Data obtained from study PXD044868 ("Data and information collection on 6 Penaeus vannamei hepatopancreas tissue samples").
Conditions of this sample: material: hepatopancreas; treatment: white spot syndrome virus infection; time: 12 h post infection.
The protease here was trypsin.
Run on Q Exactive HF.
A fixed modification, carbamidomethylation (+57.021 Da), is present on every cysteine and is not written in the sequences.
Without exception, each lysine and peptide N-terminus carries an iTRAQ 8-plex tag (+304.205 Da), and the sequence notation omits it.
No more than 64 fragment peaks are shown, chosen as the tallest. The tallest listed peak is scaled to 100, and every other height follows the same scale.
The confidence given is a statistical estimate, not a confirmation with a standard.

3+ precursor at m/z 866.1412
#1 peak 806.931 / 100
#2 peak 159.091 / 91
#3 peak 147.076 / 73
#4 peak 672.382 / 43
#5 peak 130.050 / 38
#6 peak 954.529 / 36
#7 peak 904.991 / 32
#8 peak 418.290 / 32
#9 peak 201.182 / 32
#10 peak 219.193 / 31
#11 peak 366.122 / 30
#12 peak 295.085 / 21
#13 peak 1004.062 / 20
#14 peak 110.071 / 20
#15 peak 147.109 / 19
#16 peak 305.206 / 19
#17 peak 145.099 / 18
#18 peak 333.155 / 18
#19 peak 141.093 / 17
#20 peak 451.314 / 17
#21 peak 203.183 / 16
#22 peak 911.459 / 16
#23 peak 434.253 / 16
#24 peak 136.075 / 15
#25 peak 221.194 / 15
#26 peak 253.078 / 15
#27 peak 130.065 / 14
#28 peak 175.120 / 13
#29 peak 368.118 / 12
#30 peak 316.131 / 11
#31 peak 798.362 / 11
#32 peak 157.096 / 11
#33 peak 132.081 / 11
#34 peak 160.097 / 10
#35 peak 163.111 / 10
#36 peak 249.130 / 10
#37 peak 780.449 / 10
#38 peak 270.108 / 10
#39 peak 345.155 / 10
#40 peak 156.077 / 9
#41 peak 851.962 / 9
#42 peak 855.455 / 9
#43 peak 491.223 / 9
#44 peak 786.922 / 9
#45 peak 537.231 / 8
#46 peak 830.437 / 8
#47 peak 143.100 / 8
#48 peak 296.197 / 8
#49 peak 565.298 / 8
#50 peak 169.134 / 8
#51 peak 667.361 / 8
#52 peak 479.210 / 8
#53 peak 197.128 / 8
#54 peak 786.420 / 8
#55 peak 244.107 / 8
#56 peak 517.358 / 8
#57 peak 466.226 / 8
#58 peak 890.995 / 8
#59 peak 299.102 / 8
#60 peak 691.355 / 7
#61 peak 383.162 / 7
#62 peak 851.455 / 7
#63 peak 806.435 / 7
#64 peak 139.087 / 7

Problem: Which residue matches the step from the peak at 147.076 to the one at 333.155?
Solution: The gap equals 186.079 and corresponds to tryptophan (W), which has a residue mass of 186.079.

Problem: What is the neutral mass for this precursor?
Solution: A neutral mass of 2595.402 Da follows from (m/z − 1.00728) × 3.

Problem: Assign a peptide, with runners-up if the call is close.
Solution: {"ECGFIKPGDPVVVVTGWQ": "very strong"}

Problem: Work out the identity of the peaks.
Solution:
* 130.05 = y1-NH3
* 147.08 = y1
* 159.09 = imm. W
* 160.10 = imm. W isotope
* 169.13 = PV-CO internal
* 197.13 = PV internal
* 244.11 = GW internal
* 270.11 = PGD internal
* 296.20 = PVV internal
* 316.13 = y2-NH3
* 333.16 = y2
* 345.16 = TGW internal
* 434.25 = b1
* 466.23 = PGDPV internal
* 491.22 = y4
* 565.30 = PGDPVV internal
* 672.38 = b6++
* 806.93 = b9++
* 855.46 = b10++
* 904.99 = b11++
* 911.46 = b5
* 954.53 = b12++
* 1004.06 = b13++

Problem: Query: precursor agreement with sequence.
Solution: The m/z should be 866.1400 in theory, so the error is +1.4 ppm.

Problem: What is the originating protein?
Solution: Pyruvate kinase (B6RHH5), residues 494 to 511 (not unique: other genes encoding it, 3).

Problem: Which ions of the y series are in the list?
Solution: y1, y2 and y4.

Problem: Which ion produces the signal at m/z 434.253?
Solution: The m/z 434.253 peak is b1, meaning the first residue (E), charge 1+.